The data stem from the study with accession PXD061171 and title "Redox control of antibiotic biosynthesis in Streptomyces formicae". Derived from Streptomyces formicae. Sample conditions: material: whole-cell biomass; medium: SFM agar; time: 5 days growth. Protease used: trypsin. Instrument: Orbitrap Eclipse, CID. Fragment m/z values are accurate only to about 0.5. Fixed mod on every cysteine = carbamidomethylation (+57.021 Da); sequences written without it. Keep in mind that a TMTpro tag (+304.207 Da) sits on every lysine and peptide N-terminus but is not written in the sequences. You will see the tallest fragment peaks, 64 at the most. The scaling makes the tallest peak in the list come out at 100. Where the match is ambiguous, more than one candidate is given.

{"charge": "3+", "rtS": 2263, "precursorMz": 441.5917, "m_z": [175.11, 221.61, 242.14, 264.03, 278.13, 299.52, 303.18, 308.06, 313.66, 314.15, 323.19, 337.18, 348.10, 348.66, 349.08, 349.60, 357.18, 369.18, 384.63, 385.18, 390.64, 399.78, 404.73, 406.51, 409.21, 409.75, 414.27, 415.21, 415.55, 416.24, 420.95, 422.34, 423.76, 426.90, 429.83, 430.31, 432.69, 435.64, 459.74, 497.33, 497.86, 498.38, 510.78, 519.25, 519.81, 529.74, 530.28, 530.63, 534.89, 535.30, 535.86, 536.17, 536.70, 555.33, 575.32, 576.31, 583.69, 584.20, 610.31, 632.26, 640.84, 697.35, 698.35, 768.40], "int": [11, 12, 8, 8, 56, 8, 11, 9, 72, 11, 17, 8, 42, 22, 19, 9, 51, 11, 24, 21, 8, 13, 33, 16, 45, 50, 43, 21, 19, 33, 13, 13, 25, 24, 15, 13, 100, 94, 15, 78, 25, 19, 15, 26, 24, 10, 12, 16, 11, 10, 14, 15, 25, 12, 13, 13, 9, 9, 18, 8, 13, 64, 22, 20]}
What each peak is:
mz,ion
175.11,y1 +R
303.18,y2 +Q
497.33,y4 +GH
610.31,y5 +L
697.35,y6 +S
768.40,y7 +A
384.63,y7++
221.61,b1++ +H
555.33,b2 +L
278.13,b2++
313.66,b3++ +A
357.18,b4++ +S
510.78,b7++ +LGH
435.64,precursor-H2O+++
698.35,y6 isotope
Interpretation: HLASLGHQR, probability 99%
Elemental formula: C51[13C]7H96N18[15N]2O15
Theoretical neutral mass: 1321.7540 Da
Error: -0.5 ppm
Intensity explained: 37%
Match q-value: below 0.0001
Protein match: Putative LacI-family transcriptional regulatory protein (KY5_7917, A0A291QNA6)
Protein positions: 160-168